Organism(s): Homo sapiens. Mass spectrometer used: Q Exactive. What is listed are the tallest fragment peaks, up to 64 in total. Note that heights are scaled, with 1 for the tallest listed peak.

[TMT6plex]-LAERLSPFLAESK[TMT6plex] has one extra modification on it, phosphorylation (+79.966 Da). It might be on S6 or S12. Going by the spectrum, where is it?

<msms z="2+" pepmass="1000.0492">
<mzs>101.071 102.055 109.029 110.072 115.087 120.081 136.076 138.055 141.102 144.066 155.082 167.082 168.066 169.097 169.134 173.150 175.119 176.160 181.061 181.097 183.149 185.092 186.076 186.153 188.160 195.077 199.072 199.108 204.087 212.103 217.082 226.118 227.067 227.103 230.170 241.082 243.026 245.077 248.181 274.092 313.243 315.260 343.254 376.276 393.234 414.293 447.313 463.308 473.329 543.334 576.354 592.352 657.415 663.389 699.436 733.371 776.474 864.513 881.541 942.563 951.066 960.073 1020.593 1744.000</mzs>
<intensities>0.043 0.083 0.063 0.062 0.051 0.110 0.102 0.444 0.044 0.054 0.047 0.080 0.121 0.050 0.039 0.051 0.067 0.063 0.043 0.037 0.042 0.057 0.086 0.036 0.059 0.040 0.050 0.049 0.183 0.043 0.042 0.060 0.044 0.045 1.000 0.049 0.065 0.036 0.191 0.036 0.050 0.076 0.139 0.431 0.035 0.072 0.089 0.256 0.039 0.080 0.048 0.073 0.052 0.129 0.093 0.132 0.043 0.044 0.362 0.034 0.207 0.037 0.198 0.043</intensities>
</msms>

When tested against y2 at 463.308, y4 at 663.389 and y7 at 1020.593, the placement at S6 holds and the placement at S12 does not. Localized to S6: [TMT6plex]-LAERLS[Phospho]PFLAESK[TMT6plex].

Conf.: good
Assigned peaks: 102.055 immonium E | 120.081 immonium F | 230.170 whole tag | 315.260 a1 | 343.254 b1 | 376.276 y1 | 414.293 b2 | 463.308 y2 | 543.334 b3 | 592.352 y3 | 663.389 y4 | 699.436 b4 | 776.474 y5 | 881.541 b6-H3PO4 | 951.066 precursor-H3PO4(2+) | 1020.593 y7